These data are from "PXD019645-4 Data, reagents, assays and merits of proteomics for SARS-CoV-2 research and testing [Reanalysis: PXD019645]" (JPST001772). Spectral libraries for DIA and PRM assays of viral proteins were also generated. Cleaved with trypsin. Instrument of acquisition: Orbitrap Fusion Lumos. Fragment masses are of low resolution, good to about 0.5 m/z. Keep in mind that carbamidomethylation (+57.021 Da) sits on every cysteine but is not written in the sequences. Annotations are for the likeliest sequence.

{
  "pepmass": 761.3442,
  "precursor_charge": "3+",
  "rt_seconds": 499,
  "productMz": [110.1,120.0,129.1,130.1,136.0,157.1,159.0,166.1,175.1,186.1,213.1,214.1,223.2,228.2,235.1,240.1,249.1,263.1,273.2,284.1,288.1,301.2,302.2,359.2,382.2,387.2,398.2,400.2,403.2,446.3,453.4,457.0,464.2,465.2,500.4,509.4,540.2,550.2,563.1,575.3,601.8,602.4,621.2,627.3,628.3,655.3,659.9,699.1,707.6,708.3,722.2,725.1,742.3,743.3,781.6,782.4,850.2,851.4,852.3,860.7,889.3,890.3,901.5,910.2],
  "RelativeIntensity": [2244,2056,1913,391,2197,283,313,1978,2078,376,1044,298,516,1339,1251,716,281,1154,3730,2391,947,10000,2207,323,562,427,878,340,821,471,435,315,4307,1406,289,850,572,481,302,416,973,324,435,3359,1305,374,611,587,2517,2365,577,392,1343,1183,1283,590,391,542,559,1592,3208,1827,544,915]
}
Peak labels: 175.1 y1 +R | 540.2 y4 +SYD | 627.3 y5 +S | 742.3 y6 +D | 889.3 y7 +F | 509.4 y8²⁺ +K | 601.8 y10²⁺ +GQ | 781.6 y13²⁺ +FPD | 860.7 y15²⁺ +GT | 910.2 y16²⁺ +V | 301.2 b2 +YH | 464.2 b3 +Y | 157.1 y1-H2O | 446.3 b3-H2O | 273.2 a2 | 110.1 immonium H | 120.0 immonium F | 136.0 immonium Y | 465.2 b3 M+1 | 628.3 y5 M+1 | 890.3 y7 M+1
Matches:
  YHYVGTFPDGQKFDSSYDR (high)
Modified residues: none; Calculated mass: 2281.0076 Da; Precursor mass error: +1.4 ppm; Bonds covered: 11 of 18; Observed mass: 2281.011 Da